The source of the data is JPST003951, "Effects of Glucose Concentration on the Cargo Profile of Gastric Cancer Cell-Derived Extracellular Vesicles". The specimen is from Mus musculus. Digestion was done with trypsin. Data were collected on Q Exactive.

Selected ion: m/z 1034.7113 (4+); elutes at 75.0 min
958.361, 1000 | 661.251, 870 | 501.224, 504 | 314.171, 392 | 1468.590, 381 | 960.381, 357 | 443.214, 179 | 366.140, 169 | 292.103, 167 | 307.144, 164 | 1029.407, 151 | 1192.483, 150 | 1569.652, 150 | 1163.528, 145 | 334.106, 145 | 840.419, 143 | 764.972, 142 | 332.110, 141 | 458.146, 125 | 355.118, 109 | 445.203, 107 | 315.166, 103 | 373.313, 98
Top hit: DVVELTDDTFDKNVLDSEDVWMVEFYAPW(+15.99)C(+57.02)GHC(+57.02)K, probability 0.35 or DVVELTDDTFDKNVLDSEDVWM(+15.99)VEFYAPWC(+57.02)GHC(+57.02)K, probability 0.20 or DVVELTDDTFDKNVLDSEDVWMVEFYAP(+15.99)WC(+57.02)GHC(+57.02)K, probability 0.05
Peak labels (first sequence): 661.251 -> y5 | 501.224 -> y4 | 314.171 -> b3 | 960.381 -> y7 | 443.214 -> b4 | 307.144 -> y2 | 1569.652 -> y12 | 332.110 -> internal TDD | 355.118 -> internal C(+57.02)GH